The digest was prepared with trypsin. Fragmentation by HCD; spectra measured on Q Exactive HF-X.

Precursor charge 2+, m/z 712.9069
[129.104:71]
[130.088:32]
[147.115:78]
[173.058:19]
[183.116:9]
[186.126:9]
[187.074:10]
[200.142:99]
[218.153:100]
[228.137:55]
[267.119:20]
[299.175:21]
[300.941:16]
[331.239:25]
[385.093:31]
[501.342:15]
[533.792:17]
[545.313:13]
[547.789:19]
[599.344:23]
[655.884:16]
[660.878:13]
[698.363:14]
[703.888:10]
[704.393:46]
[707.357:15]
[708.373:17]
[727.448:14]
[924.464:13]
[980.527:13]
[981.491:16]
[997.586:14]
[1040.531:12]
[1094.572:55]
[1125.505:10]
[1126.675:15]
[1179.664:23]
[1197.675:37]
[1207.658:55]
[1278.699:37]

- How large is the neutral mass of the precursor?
  By the relation M = (m/z − 1.00728) × 2, M is 1423.799 Da.

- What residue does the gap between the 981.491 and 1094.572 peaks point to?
  Subtraction gives 113.081, which matches the residue mass of leucine or isoleucine (L/I) (113.084).

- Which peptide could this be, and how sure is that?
  NLAENRPEGLIAK, probability 0.99

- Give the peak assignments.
  147.115	y1
218.153	y2
331.239	y3
501.342	y5
727.448	y7
997.586	y9
1197.675	y11
599.344	y11(2+)
655.884	y12(2+)
228.137	b2
299.175	b3
698.363	b6
924.464	b8
981.491	b9
1094.572	b10
547.789	b10(2+)
1207.658	b11
1278.699	b12
129.104	y1-H2O
130.088	y1-NH3
1179.664	y11-H2O
200.142	a2
704.393	prec-NH3(2+)
187.074	internal-EG